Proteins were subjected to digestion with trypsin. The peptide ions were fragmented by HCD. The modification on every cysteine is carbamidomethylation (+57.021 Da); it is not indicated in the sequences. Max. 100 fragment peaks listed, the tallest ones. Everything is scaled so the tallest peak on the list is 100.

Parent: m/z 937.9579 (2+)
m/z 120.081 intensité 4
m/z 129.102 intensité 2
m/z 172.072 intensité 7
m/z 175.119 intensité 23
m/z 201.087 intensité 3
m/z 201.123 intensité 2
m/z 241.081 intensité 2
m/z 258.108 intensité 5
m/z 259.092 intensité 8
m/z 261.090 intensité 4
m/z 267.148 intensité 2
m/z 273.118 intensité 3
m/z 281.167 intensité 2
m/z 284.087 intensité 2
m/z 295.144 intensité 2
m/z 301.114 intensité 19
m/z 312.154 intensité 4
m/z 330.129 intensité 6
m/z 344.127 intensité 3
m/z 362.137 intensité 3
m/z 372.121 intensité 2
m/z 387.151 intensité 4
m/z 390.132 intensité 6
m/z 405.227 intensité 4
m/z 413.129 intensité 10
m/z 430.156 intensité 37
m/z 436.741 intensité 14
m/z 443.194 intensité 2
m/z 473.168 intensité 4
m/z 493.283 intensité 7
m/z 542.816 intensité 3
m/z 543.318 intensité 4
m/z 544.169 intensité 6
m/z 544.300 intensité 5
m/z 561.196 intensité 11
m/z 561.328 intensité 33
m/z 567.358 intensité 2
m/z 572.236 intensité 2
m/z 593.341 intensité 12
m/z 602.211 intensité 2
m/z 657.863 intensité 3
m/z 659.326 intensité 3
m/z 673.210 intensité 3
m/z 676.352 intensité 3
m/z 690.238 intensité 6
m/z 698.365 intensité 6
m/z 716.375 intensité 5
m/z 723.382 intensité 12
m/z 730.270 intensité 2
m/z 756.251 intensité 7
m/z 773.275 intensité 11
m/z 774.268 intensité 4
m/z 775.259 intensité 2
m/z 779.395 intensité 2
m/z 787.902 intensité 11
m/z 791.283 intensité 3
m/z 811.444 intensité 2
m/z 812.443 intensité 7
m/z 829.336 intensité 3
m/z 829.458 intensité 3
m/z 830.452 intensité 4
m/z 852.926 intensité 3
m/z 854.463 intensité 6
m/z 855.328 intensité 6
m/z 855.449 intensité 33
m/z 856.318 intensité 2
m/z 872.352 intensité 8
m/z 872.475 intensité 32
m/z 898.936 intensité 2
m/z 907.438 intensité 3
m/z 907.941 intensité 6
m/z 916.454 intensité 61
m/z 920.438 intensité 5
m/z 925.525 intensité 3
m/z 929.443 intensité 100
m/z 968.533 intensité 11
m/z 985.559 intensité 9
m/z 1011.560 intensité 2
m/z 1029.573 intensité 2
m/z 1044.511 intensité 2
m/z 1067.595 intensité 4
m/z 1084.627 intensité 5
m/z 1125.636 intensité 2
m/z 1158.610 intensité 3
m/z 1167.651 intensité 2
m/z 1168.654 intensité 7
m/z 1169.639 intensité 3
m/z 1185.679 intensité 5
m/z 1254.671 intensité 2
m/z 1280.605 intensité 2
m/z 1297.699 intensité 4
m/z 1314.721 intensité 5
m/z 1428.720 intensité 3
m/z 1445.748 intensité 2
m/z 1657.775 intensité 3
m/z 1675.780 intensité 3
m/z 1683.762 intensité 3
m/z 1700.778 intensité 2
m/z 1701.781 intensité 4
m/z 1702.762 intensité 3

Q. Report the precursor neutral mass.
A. 1873.901 Da; that is (m/z − 1.00728) times 2.

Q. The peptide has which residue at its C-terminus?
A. Residue: arginine (R).

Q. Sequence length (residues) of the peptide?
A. 16 residues in total.

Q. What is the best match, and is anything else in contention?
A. [+43.0058]-GAEEMETVIPVDVMRR [near certain]

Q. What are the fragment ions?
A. 172.072 -> b2, 175.119 -> y1, 201.087 -> int(AE), 201.123 -> int(TV), 241.081 -> int(EE-H2O), 259.092 -> int(EE), 261.090 -> int(EM), 273.118 -> a3, 301.114 -> b3, 312.154 -> int(PVD), 330.129 -> int(AEE), 344.127 -> int(MET-H2O), 362.137 -> int(MET), 372.121 -> int(EEM-H2O), 390.132 -> int(EEM), 430.156 -> b4, 493.283 -> y8^2, 542.816 -> y9^2, 543.318 -> y4-H2O, 544.300 -> y4-NH3, 561.196 -> b5, 561.328 -> y4, 593.341 -> y10^2, 657.863 -> y11^2, 659.326 -> y5-NH3, 676.352 -> y5, 690.238 -> b6, 698.365 -> int(PVDVMR), 723.382 -> y12^2, 773.275 -> b7-H2O, 779.395 -> y13-NH3^2, 787.902 -> y13^2, 791.283 -> b7, 854.463 -> y7-H2O, 855.449 -> y7-NH3, 872.352 -> b8-H2O, 872.475 -> y7, 929.443 -> precursor-NH3^2, 968.533 -> y8-NH3, 985.559 -> y8, 1067.595 -> y9-NH3, 1084.627 -> y9, 1168.654 -> y10-NH3, 1185.679 -> y10, 1297.699 -> y11-NH3, 1314.721 -> y11, 1428.720 -> y12-NH3, 1445.748 -> y12, 1683.762 -> b15-NH3

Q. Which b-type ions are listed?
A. b2, b3, b4, b5, b6 and b7.

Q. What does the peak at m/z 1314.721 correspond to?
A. m/z 1314.721: y11, the last 11 residues (ETVIPVDVMRR), charge 1+.